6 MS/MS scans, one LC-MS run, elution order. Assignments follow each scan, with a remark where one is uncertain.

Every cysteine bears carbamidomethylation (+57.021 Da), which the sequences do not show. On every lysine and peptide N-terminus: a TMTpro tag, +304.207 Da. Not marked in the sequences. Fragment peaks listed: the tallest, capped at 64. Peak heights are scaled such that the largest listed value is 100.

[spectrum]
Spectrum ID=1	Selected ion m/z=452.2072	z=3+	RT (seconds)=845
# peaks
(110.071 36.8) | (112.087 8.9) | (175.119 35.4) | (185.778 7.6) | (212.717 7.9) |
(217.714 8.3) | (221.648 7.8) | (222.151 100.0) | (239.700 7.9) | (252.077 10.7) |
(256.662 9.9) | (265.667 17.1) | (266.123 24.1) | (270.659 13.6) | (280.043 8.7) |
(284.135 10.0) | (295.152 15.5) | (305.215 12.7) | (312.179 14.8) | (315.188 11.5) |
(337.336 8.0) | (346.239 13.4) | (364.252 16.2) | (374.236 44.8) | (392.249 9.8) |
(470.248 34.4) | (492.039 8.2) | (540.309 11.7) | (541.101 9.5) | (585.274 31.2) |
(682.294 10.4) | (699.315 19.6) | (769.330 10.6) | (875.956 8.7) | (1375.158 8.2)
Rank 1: S[+79.9663]PSNDSAHR
Assignment confidence: 65%
Competing matches: SPS[+79.9663]NDSAHR (35%)
The doubt is over which residue is modified.
Species: Homo sapiens
Annotated peaks, assuming the first:
| m/z | ion |
|---|---|
| 110.071 | imm H |
| 112.087 | imm R-NH3 |
| 175.119 | y1 |
| 284.135 | y5-H2O^2 |
| 295.152 | y2-NH3 |
| 305.215 | whole tag |
| 312.179 | y2 |
| 470.248 | y4 |
| 585.274 | y5 |
| 682.294 | y6-NH3 |
| 699.315 | y6 |
| 769.330 | y7-NH3 |

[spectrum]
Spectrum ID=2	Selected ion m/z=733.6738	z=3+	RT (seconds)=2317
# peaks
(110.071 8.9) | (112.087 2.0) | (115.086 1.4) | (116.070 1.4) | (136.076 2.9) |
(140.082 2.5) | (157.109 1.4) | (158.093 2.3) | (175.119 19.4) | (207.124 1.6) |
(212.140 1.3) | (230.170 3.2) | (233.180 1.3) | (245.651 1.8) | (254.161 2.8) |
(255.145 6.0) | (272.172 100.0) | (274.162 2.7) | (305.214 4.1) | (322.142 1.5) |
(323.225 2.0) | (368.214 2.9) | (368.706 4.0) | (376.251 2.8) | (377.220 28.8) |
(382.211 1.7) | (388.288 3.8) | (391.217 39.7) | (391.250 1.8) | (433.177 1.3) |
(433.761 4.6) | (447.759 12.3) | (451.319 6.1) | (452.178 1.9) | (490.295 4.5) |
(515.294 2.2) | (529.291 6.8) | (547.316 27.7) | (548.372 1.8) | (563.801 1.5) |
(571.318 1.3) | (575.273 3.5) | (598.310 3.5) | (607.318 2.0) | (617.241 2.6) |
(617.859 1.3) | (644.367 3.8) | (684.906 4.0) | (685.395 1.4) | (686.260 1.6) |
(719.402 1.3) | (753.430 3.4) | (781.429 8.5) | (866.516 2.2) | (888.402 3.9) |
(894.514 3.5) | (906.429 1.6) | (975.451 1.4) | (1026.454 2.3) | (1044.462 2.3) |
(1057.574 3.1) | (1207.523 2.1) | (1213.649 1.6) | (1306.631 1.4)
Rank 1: ANGPHLYS[+79.9663]SPTDSTDPR
Assignment confidence: 90%
Competing matches: ANGPHLYSS[+79.9663]PTDSTDPR (10%)
The doubt is over which residue is modified.
Mods: phosphorylation on S8
Backbone bonds with an ion: 11 of 16
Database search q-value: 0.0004
Species: Homo sapiens
Annotated peaks, assuming the first:
| m/z | ion |
|---|---|
| 110.071 | imm H |
| 112.087 | imm R-NH3 |
| 136.076 | imm Y |
| 157.109 | y1-H2O |
| 158.093 | y1-NH3 |
| 175.119 | y1 |
| 254.161 | y2-H2O |
| 255.145 | y2-NH3 |
| 272.172 | y2 |
| 305.214 | whole tag |
| 376.251 | b1 |
| 382.211 | b5-H2O^2 |
| 391.217 | b5^2 |
| 447.759 | b6^2 |
| 490.295 | b2 |
| 529.291 | b7^2 |
| 547.316 | b3 |
| 563.801 | b8-H3PO4^2 |
| 575.273 | y5 |
| 607.318 | b9-H3PO4^2 |
| 617.241 | internal PTDSTD |
| 644.367 | b4 |
| 753.430 | a5 |
| 781.429 | b5 |
| 866.516 | a6 |
| 888.402 | y8 |
| 894.514 | b6 |
| 1044.462 | y10-H3PO4 |
| 1057.574 | b7 |

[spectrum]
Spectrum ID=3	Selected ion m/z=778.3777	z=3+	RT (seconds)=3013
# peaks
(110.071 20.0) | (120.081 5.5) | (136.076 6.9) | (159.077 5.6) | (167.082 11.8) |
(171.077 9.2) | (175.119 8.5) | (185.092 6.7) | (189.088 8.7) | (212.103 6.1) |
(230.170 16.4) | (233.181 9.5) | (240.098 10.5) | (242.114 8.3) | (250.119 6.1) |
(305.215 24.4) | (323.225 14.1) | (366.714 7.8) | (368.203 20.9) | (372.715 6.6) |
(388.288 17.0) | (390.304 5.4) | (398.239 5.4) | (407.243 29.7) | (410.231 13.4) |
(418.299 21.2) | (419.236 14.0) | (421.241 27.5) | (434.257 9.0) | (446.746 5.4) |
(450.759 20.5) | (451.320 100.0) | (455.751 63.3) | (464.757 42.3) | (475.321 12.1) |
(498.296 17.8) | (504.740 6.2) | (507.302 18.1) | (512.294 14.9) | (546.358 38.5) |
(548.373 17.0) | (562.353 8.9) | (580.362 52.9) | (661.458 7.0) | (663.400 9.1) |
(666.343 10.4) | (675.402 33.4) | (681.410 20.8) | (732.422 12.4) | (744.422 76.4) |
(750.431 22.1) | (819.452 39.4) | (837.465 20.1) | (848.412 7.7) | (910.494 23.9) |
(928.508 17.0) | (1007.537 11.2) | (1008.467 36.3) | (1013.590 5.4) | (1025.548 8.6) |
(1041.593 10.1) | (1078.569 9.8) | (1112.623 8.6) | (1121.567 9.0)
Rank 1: LGAES[+79.9663]PSIASTSS[+79.9663]TEK
Assignment confidence: 95%
Mods: phosphorylation on S5 and phosphorylation on S13
Backbone bonds with an ion: 8 of 15
Species: Homo sapiens
Annotated peaks:
| m/z | ion |
|---|---|
| 159.077 | internal AS |
| 167.082 | internal PS-H2O |
| 171.077 | internal ST-H2O |
| 185.092 | internal PS |
| 189.088 | internal ST |
| 305.215 | whole tag |
| 390.304 | a1 |
| 418.299 | b1 |
| 419.236 | y5-H3PO4^2 |
| 451.320 | y1 |
| 475.321 | b2 |
| 546.358 | b3 |
| 562.353 | y2-H2O |
| 580.362 | y2 |
| 663.400 | y3-H2O |
| 675.402 | b4 |
| 681.410 | y3 |
| 744.422 | b5-H3PO4 |
| 750.431 | y4-H3PO4 |
| 837.465 | y5-H3PO4 |
| 848.412 | y4 |
| 928.508 | b7-H3PO4 |
| 1008.467 | b7-H2O |
| 1025.548 | y7-H3PO4 |
| 1041.593 | b8-H3PO4 |
| 1112.623 | b9-H3PO4 |
| 1121.567 | b8-H2O |

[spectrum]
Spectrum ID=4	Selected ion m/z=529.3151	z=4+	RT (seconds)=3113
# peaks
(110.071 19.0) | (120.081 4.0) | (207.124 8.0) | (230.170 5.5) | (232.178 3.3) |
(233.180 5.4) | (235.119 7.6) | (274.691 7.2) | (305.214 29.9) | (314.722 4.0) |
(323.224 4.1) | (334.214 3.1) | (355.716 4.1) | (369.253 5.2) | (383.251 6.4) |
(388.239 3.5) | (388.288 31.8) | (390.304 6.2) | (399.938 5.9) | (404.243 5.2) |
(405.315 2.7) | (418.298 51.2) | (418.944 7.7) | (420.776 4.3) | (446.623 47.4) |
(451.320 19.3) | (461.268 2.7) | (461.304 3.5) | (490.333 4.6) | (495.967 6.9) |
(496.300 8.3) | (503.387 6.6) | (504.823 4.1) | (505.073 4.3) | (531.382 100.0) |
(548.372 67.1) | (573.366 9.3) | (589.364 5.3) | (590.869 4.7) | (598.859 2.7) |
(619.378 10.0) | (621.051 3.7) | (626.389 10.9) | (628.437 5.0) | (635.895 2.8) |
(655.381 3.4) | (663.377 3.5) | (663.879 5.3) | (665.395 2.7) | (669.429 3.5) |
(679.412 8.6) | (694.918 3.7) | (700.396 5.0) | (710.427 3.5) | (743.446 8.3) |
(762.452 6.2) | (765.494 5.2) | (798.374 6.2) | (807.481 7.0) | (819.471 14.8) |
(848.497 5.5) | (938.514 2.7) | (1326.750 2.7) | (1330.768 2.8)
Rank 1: LIPHKGT[+79.9663]MPK
Assignment confidence: 99%
Mods: phosphorylation on T7
Backbone bonds with an ion: 9 of 9
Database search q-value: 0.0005
Species: Homo sapiens
Annotated peaks:
| m/z | ion |
|---|---|
| 110.071 | imm H |
| 207.124 | internal PH-CO |
| 235.119 | internal PH |
| 274.691 | y2^2 |
| 305.214 | whole tag |
| 383.251 | b4^2 |
| 390.304 | a1 |
| 399.938 | b5^3 |
| 418.298 | b1 |
| 418.944 | b6^3 |
| 451.320 | y1 |
| 490.333 | internal KG |
| 503.387 | a2 |
| 504.823 | parent-H3PO4^4 |
| 505.073 | parent-H3PO4^4 M+1 |
| 531.382 | b2 |
| 548.372 | y2 |
| 626.389 | y6-H3PO4^2 |
| 628.437 | b3 |
| 669.429 | b7-H3PO4^2 |
| 679.412 | y3 |
| 694.918 | y7-H3PO4^2 |
| 743.446 | y8-H3PO4^2 |
| 762.452 | y4-H3PO4 |
| 765.494 | b4 |
| 819.471 | y5-H3PO4 |

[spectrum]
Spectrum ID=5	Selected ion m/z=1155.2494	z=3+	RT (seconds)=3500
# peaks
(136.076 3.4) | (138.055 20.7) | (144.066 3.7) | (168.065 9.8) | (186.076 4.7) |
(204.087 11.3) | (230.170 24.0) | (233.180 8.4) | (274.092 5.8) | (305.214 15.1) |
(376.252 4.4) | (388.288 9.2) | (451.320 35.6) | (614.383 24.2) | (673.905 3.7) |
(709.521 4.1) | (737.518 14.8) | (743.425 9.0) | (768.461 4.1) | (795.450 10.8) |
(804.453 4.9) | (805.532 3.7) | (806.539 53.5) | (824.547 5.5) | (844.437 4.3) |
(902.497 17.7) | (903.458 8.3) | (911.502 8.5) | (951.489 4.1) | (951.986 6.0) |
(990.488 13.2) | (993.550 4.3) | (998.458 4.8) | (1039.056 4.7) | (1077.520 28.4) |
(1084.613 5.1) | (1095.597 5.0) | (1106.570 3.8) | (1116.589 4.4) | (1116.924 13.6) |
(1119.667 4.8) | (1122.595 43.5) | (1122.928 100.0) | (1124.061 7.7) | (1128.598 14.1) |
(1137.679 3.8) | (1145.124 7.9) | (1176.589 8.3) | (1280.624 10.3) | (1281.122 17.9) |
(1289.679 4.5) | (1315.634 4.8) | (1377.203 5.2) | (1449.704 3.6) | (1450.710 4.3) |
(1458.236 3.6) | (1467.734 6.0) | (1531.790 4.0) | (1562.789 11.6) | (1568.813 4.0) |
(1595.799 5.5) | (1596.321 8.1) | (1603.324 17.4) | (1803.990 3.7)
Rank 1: KS[+79.9663]PSEARQDVDLCLVSSCEYK
Assignment confidence: 85%
Competing matches: KSPS[+79.9663]EARQDVDLCLVSSCEYK (10%)
The doubt is over which residue is modified.
Mods: phosphorylation on S2
Backbone bonds with an ion: 14 of 20
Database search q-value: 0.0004
Species: Homo sapiens
Annotated peaks, assuming the first:
| m/z | ion |
|---|---|
| 136.076 | imm Y |
| 305.214 | whole tag |
| 451.320 | y1 |
| 614.383 | y2 |
| 673.905 | b7-H3PO4^2 |
| 709.521 | a1 |
| 737.518 | b1 |
| 743.425 | y3 |
| 795.450 | b9-H3PO4^2 |
| 806.539 | b2-H3PO4 |
| 844.437 | b9^2 |
| 902.497 | b11-H3PO4^2 |
| 903.458 | y4 |
| 951.489 | b11^2 |
| 951.986 | b11^2 M+1 |
| 990.488 | y5 |
| 1039.056 | b13-H3PO4^2 |
| 1077.520 | y6 |
| 1095.597 | b14-H3PO4^2 |
| 1119.667 | b5-H3PO4 |
| 1122.595 | parent-H3PO4^3 |
| 1122.928 | parent-H3PO4^3 M+1 |
| 1124.061 | y16^2 |
| 1145.124 | b15-H3PO4^2 |
| 1176.589 | y7 |
| 1280.624 | y19^2 |
| 1281.122 | y19^2 M+1 |
| 1289.679 | y8 |
| 1449.704 | y9 |
| 1450.710 | y9 M+1 |
| 1458.236 | b20-H3PO4^2 |
| 1562.789 | y10 |
| 1803.990 | b11-H3PO4 |

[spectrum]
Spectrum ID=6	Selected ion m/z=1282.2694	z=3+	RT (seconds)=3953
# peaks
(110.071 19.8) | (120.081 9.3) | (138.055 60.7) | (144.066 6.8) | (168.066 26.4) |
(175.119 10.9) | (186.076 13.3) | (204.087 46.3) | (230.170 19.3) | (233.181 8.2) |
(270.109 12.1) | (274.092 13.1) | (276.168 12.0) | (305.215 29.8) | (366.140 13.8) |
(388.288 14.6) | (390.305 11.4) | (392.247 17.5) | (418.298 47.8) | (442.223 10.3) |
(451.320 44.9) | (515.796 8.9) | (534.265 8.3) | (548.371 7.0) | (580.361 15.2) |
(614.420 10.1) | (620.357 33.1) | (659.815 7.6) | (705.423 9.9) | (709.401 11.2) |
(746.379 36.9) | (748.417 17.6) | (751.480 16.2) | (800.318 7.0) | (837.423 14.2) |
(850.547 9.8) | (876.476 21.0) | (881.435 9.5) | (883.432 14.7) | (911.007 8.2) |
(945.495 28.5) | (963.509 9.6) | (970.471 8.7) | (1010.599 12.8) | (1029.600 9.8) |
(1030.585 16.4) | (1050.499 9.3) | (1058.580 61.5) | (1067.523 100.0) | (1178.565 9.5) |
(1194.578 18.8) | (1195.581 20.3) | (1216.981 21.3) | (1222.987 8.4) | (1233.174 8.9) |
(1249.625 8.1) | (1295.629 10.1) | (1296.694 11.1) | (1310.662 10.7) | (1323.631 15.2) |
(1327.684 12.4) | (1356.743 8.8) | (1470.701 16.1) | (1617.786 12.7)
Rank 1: SIDQQS[+79.9663]LPGDWSEQNSAFFQQPSHGGNLETR
Assignment confidence: 80%
Competing matches: SIDQQSLPGDWS[+79.9663]EQNSAFFQQPSHGGNLETR (5%)
The doubt is over which residue is modified.
Species: Homo sapiens
Annotated peaks, assuming the first:
| m/z | ion |
|---|---|
| 110.071 | imm H |
| 120.081 | imm F |
| 175.119 | y1 |
| 270.109 | internal PGD |
| 276.168 | y2 |
| 305.215 | whole tag |
| 392.247 | b1 |
| 442.223 | y8^2 |
| 534.265 | y10^2 |
| 620.357 | b3 |
| 746.379 | y7 |
| 748.417 | b4 |
| 876.476 | b5 |
| 883.432 | y8 |
| 945.495 | b6-H3PO4 |
| 970.471 | y9 |
| 1050.499 | y10-NH3 |
| 1058.580 | b7-H3PO4 |
| 1067.523 | y10 |
| 1178.565 | y11-NH3 |
| 1195.581 | y11 |
| 1323.631 | y12 |
| 1327.684 | b10-H3PO4 |
| 1470.701 | y13 |
| 1617.786 | y14 |

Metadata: Material from Homo sapiens was analysed. The sample: strain: HEC-50B; material: cells; time: 12 days culture; extract: phosphopeptides (Fe-NTA enrichment); mixed conditions: wild type and MAPK14 knockout, 2D monolayer and 3D spheroid; fraction: 2. enzyme=trypsin. These are HCD spectra acquired on Orbitrap Exploris 480.